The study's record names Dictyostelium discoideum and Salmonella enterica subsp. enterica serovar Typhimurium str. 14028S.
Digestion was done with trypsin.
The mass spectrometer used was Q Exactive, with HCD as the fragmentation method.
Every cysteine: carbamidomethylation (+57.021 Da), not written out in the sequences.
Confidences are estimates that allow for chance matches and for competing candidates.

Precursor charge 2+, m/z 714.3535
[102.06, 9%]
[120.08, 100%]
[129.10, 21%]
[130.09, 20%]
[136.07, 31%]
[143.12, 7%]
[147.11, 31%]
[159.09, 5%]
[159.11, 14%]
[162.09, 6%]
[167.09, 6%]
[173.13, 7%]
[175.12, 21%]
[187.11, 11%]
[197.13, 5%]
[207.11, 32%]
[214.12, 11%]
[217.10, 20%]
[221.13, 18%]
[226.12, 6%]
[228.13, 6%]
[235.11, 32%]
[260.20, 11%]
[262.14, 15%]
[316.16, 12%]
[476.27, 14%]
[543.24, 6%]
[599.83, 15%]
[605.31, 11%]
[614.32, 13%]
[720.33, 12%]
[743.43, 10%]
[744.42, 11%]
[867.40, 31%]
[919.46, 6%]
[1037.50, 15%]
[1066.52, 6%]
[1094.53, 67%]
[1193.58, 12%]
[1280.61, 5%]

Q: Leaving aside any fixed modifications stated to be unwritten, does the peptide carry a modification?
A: Nope.

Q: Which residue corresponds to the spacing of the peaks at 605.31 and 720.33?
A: The residue mass of aspartate (D) is 115.03, which matches the gap of 115.02.

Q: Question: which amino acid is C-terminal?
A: Lysine (K).

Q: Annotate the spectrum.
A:
- y1+ +K, 147.11
- y2+ +I, 260.20
- y4+ +SE, 476.27
- y5+ +E, 605.31
- y6+ +D, 720.33
- y7+ +F, 867.40
- y9+ +GL, 1037.50
- y10+ +G, 1094.53
- y11+ +V, 1193.58
- y12+ +S, 1280.61
- b2+ +FS, 235.11
- y1-H2O+, 129.10
- y1-NH3+, 130.09
- b2-H2O+, 217.10
- b3-H2O+, 316.16
- a2+, 207.11
- SV-CO internal, 159.11
- SV internal, 187.11
- VGG internal, 214.12
- GGL internal, 228.13
- imm(E), 102.06
- imm(F), 120.08

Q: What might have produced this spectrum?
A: FSVGGLFDESEIK
Conf.: high, 99%
Could also be: -

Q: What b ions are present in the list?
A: b2.

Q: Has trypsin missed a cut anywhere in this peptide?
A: The peptide contains none.

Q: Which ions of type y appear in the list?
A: y1, y2, y4, y5, y6, y7, y9, y10, y11 and y12.